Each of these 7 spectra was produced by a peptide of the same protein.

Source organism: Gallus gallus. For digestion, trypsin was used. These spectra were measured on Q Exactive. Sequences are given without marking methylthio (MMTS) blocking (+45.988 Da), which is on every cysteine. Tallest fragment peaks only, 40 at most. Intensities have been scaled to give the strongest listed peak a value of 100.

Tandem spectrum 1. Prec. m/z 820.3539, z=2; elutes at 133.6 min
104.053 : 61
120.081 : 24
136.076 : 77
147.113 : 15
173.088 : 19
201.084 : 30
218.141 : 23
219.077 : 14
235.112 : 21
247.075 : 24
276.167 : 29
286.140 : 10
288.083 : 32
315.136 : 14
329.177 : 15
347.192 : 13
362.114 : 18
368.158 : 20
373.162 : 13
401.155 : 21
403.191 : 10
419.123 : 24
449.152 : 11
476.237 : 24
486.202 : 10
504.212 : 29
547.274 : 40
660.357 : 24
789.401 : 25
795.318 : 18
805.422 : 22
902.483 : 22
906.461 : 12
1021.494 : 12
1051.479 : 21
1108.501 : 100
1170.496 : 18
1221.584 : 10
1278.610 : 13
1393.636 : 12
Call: MDDGLGCLEIAEEAK 0.99
Fragment ions:
104.053 : 61 = immonium M
120.081 : 24 = ?
136.076 : 77 = ?
147.113 : 15 = y1
173.088 : 19 = ?
201.084 : 30 = ?
218.141 : 23 = ?
219.077 : 14 = a2
235.112 : 21 = ?
247.075 : 24 = b2
276.167 : 29 = ?
286.140 : 10 = internal DGL
288.083 : 32 = internal DDG
315.136 : 14 = ?
329.177 : 15 = ?
347.192 : 13 = y3
362.114 : 18 = ?
368.158 : 20 = ?
373.162 : 13 = ?
401.155 : 21 = ?
403.191 : 10 = ?
419.123 : 24 = b4
449.152 : 11 = internal GCLE
476.237 : 24 = y4
486.202 : 10 = ?
504.212 : 29 = ?
547.274 : 40 = y5
660.357 : 24 = y6
789.401 : 25 = y7
795.318 : 18 = ?
805.422 : 22 = ?
902.483 : 22 = y8
906.461 : 12 = ?
1021.494 : 12 = ?
1051.479 : 21 = y9
1108.501 : 100 = y10
1170.496 : 18 = ?
1221.584 : 10 = y11
1278.610 : 13 = y12
1393.636 : 12 = y13

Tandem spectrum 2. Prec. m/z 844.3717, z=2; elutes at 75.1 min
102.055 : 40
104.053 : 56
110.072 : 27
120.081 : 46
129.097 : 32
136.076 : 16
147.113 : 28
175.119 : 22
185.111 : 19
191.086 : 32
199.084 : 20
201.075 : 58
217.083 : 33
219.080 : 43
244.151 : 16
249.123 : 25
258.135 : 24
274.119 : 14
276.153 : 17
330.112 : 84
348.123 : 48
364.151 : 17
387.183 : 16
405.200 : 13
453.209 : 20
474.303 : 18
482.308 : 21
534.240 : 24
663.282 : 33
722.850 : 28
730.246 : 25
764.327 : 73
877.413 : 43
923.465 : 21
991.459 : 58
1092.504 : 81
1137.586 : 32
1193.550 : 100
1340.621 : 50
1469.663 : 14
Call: MSEFTTNLTEEEEK 0.99
Fragment ions:
102.055 : 40 = immonium E
104.053 : 56 = immonium M
110.072 : 27 = ?
120.081 : 46 = immonium F
129.097 : 32 = ?
136.076 : 16 = ?
147.113 : 28 = y1
175.119 : 22 = ?
185.111 : 19 = ?
191.086 : 32 = a2
199.084 : 20 = ?
201.075 : 58 = ?
217.083 : 33 = internal SE
219.080 : 43 = b2
244.151 : 16 = ?
249.123 : 25 = internal FT
258.135 : 24 = ?
274.119 : 14 = ?
276.153 : 17 = y2
330.112 : 84 = b3-H2O
348.123 : 48 = b3
364.151 : 17 = internal SEF
387.183 : 16 = y3-H2O
405.200 : 13 = y3
453.209 : 20 = ?
474.303 : 18 = ?
482.308 : 21 = ?
534.240 : 24 = y4
663.282 : 33 = y5
722.850 : 28 = ?
730.246 : 25 = ?
764.327 : 73 = y6
877.413 : 43 = y7
923.465 : 21 = ?
991.459 : 58 = y8
1092.504 : 81 = y9
1137.586 : 32 = ?
1193.550 : 100 = y10
1340.621 : 50 = y11
1469.663 : 14 = y12

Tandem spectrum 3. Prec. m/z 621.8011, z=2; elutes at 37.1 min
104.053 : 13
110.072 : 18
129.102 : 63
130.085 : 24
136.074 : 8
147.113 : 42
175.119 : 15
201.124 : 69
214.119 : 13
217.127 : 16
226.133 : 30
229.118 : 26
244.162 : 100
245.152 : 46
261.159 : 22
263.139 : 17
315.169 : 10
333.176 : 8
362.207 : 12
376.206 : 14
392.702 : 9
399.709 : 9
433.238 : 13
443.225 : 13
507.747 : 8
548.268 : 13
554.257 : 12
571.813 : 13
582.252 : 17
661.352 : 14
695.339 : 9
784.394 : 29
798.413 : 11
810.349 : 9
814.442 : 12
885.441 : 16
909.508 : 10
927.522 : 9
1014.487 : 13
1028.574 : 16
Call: DLESHIDTANK 0.99
Fragment ions:
104.053 : 13 = ?
110.072 : 18 = immonium H
129.102 : 63 = y1-H2O
130.085 : 24 = y1-NH3
136.074 : 8 = ?
147.113 : 42 = y1
175.119 : 15 = ?
201.124 : 69 = a2
214.119 : 13 = ?
217.127 : 16 = ?
226.133 : 30 = ?
229.118 : 26 = b2
244.162 : 100 = ?
245.152 : 46 = ?
261.159 : 22 = y2
263.139 : 17 = ?
315.169 : 10 = y3-NH3
333.176 : 8 = ?
362.207 : 12 = ?
376.206 : 14 = ?
392.702 : 9 = ?
399.709 : 9 = y7++
433.238 : 13 = y4
443.225 : 13 = y8++
507.747 : 8 = y9++
548.268 : 13 = y5
554.257 : 12 = a5
571.813 : 13 = ?
582.252 : 17 = b5
661.352 : 14 = y6
695.339 : 9 = b6
784.394 : 29 = ?
798.413 : 11 = y7
810.349 : 9 = ?
814.442 : 12 = ?
885.441 : 16 = y8
909.508 : 10 = ?
927.522 : 9 = ?
1014.487 : 13 = y9
1028.574 : 16 = ?
Likely co-fragmented peptide: VNTLIRPDGEK, 2+, precursor 621.35. Ions: b2 214.12, y3 333.18, y7 814.44, y8 927.52, y9 1028.57

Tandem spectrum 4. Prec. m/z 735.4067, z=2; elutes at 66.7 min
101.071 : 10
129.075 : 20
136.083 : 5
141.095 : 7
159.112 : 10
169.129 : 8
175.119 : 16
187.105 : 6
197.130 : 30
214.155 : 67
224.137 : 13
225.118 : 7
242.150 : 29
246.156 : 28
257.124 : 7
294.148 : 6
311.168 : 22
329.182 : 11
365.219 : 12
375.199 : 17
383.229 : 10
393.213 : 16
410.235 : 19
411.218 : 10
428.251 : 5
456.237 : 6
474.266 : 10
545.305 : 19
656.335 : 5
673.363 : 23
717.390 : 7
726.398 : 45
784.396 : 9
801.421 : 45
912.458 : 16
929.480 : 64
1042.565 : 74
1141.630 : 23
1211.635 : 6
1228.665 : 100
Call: QISVLQQQAVEAR 0.99
Fragment ions:
101.071 : 10 = a1
129.075 : 20 = ?
136.083 : 5 = ?
141.095 : 7 = ?
159.112 : 10 = ?
169.129 : 8 = ?
175.119 : 16 = y1
187.105 : 6 = ?
197.130 : 30 = ?
214.155 : 67 = a2
224.137 : 13 = b2-H2O
225.118 : 7 = ?
242.150 : 29 = b2
246.156 : 28 = y2
257.124 : 7 = internal QQ
294.148 : 6 = ?
311.168 : 22 = b3-H2O
329.182 : 11 = b3
365.219 : 12 = ?
375.199 : 17 = y3
383.229 : 10 = ?
393.213 : 16 = ?
410.235 : 19 = ?
411.218 : 10 = ?
428.251 : 5 = b4
456.237 : 6 = y8-H2O++
474.266 : 10 = y4
545.305 : 19 = y5
656.335 : 5 = y6-NH3
673.363 : 23 = y6
717.390 : 7 = ?
726.398 : 45 = precursor-H2O++
784.396 : 9 = y7-NH3
801.421 : 45 = y7
912.458 : 16 = y8-NH3
929.480 : 64 = y8
1042.565 : 74 = y9
1141.630 : 23 = y10
1211.635 : 6 = y11-NH3
1228.665 : 100 = y11

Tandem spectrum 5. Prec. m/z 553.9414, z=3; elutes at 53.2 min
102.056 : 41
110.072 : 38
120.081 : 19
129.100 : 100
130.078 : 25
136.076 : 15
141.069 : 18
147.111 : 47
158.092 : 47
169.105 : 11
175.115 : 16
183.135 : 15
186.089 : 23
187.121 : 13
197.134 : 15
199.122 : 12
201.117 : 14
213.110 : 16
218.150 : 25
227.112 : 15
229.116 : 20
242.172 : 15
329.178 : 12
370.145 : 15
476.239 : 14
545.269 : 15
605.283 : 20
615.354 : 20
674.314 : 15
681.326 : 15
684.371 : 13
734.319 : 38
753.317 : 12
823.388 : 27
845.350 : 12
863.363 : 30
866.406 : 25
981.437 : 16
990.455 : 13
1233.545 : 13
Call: NALKEQLEEEEEAK 0.99
Fragment ions:
102.056 : 41 = immonium E
110.072 : 38 = ?
120.081 : 19 = ?
129.100 : 100 = ?
130.078 : 25 = ?
136.076 : 15 = ?
141.069 : 18 = ?
147.111 : 47 = y1
158.092 : 47 = a2
169.105 : 11 = ?
175.115 : 16 = ?
183.135 : 15 = ?
186.089 : 23 = b2
187.121 : 13 = ?
197.134 : 15 = ?
199.122 : 12 = ?
201.117 : 14 = ?
213.110 : 16 = ?
218.150 : 25 = y2
227.112 : 15 = ?
229.116 : 20 = ?
242.172 : 15 = ?
329.178 : 12 = y3-H2O
370.145 : 15 = ?
476.239 : 14 = y4
545.269 : 15 = ?
605.283 : 20 = y5
615.354 : 20 = ?
674.314 : 15 = ?
681.326 : 15 = y11++
684.371 : 13 = b6
734.319 : 38 = y6
753.317 : 12 = ?
823.388 : 27 = ?
845.350 : 12 = y7-H2O
863.363 : 30 = y7
866.406 : 25 = ?
981.437 : 16 = ?
990.455 : 13 = ?
1233.545 : 13 = y10

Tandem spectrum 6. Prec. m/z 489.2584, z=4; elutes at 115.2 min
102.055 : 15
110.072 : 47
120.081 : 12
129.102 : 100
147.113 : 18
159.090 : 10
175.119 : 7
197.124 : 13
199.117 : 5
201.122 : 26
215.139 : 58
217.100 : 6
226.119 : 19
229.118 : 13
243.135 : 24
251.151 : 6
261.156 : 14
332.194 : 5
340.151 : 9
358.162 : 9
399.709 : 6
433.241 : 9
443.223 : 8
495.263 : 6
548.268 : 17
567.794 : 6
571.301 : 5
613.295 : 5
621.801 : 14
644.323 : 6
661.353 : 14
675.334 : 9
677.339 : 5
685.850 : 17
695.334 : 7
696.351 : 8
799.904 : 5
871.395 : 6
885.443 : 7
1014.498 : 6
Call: LELDLKDLESHIDTANK 0.99
Fragment ions:
102.055 : 15 = immonium E
110.072 : 47 = immonium H
120.081 : 12 = ?
129.102 : 100 = y1-H2O
147.113 : 18 = y1
159.090 : 10 = ?
175.119 : 7 = ?
197.124 : 13 = ?
199.117 : 5 = ?
201.122 : 26 = internal LD-CO
215.139 : 58 = a2
217.100 : 6 = ?
226.119 : 19 = ?
229.118 : 13 = internal LD
243.135 : 24 = b2
251.151 : 6 = internal HI
261.156 : 14 = y2
332.194 : 5 = y3
340.151 : 9 = internal ELD-H2O
358.162 : 9 = internal ELD
399.709 : 6 = y7++
433.241 : 9 = y4
443.223 : 8 = y8++
495.263 : 6 = y13+++
548.268 : 17 = y5
567.794 : 6 = ?
571.301 : 5 = y15+++
613.295 : 5 = y11-NH3++
621.801 : 14 = y11++
644.323 : 6 = y6-NH3
661.353 : 14 = y6
675.334 : 9 = ?
677.339 : 5 = y12-NH3++
685.850 : 17 = y12++
695.334 : 7 = ?
696.351 : 8 = ?
799.904 : 5 = y14++
871.395 : 6 = ?
885.443 : 7 = y8
1014.498 : 6 = ?

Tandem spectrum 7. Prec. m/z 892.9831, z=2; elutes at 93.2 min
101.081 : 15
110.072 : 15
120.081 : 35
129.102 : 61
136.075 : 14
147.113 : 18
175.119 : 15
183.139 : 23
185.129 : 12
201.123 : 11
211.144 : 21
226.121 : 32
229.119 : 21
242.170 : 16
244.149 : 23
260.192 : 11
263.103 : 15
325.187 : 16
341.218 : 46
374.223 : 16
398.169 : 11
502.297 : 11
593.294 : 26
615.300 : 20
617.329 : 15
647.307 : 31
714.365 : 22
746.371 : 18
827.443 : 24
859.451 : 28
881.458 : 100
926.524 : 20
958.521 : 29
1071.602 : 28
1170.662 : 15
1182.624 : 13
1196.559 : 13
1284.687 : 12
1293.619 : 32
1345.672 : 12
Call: KLEEDVIVLEDQNLK 0.99
Fragment ions:
101.081 : 15 = ?
110.072 : 15 = ?
120.081 : 35 = ?
129.102 : 61 = y1-H2O
136.075 : 14 = ?
147.113 : 18 = y1
175.119 : 15 = ?
183.139 : 23 = ?
185.129 : 12 = ?
201.123 : 11 = ?
211.144 : 21 = ?
226.121 : 32 = ?
229.119 : 21 = ?
242.170 : 16 = ?
244.149 : 23 = ?
260.192 : 11 = y2
263.103 : 15 = ?
325.187 : 16 = ?
341.218 : 46 = ?
374.223 : 16 = ?
398.169 : 11 = ?
502.297 : 11 = y4
593.294 : 26 = ?
615.300 : 20 = b5
617.329 : 15 = y5
647.307 : 31 = ?
714.365 : 22 = b6
746.371 : 18 = y6
827.443 : 24 = b7
859.451 : 28 = y7
881.458 : 100 = ?
926.524 : 20 = b8
958.521 : 29 = y8
1071.602 : 28 = y9
1170.662 : 15 = y10
1182.624 : 13 = ?
1196.559 : 13 = ?
1284.687 : 12 = ?
1293.619 : 32 = ?
1345.672 : 12 = ?

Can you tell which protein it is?
Myosin-9 (MYH9, P14105).